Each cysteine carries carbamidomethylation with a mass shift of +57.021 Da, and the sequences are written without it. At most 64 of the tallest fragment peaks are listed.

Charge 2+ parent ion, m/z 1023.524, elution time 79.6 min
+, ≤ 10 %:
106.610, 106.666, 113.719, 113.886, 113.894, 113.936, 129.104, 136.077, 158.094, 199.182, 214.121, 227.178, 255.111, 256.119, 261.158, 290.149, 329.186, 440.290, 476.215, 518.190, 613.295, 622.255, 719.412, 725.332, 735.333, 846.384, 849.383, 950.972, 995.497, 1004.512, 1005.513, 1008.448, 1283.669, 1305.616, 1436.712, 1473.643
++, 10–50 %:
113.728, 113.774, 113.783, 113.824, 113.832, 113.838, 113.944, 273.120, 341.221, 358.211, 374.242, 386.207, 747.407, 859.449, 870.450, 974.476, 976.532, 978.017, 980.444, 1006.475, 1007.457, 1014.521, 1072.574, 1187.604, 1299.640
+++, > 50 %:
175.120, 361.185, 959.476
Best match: IINVVGEPIDDRGPIECK plus a sodium ion in place of a proton (+21.982 Da), site not determined [possible, 40%]; or none of these [possible, 60%]
Observed mass: 2045.033 Da
Interpreted peaks: [(129.104, "y1-H2O"), (199.182, "a2"), (227.178, "b2"), (341.221, "b3"), (440.290, "b4"), (719.412, "a7"), (747.407, "b7"), (859.449, "y7"), (870.450, "b16++"), (974.476, "y8"), (1014.521, "parent-H2O++"), (1072.574, "b10"), (1187.604, "b11"), (1299.640, "y11")]

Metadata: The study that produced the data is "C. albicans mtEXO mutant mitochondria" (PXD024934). The sample comes from Candida albicans. Digestion: trypsin. Data were collected with HCD fragmentation on LTQ Orbitrap Elite.